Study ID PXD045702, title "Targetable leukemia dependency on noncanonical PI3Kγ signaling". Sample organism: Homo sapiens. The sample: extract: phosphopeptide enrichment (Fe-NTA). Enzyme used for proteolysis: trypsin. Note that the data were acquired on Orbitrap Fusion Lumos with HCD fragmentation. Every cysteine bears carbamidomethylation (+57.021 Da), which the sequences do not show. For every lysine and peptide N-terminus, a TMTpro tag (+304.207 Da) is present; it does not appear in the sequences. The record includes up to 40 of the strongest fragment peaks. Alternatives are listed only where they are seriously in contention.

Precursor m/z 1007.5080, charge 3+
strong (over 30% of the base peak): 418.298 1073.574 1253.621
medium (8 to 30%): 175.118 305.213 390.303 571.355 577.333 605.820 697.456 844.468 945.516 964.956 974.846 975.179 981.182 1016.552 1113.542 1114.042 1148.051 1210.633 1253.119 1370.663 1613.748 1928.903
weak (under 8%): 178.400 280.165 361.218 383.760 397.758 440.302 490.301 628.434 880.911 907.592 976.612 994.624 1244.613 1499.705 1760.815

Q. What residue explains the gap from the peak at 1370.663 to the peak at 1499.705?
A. Gap 129.042: glutamate (E), residue mass 129.043.

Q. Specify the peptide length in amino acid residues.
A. 24 residues.

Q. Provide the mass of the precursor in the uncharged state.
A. Mass (neutral) 3019.502 Da, computed as (m/z − 1.00728) × 3.

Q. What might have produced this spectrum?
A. {"IPIS[Phospho]PISPAFNECHGATCLPLSVR": "99%"}

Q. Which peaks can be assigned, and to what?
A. 175.118 [y1], 305.213 [cleaved tag], 361.218 [y3], 390.303 [a1], 418.298 [b1], 571.355 [y5], 605.820 [y11++], 628.434 [b3], 697.456 [b4-H3PO4], 844.468 [y7], 880.911 [y15++], 907.592 [b6-H3PO4], 945.516 [y8], 964.956 [y17++], 974.846 [parent-H3PO4+++], 975.179 [parent-H3PO4+++ isotope], 994.624 [b7-H3PO4], 1016.552 [y9], 1073.574 [y10], 1113.542 [y20++], 1114.042 [y20++ isotope], 1148.051 [y21-H3PO4++], 1210.633 [y11], 1253.119 [y23-H3PO4++], 1253.621 [y23-H3PO4++ isotope], 1370.663 [y12], 1499.705 [y13], 1613.748 [y14], 1760.815 [y15], 1928.903 [y17]

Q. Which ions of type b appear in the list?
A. b1 and b3.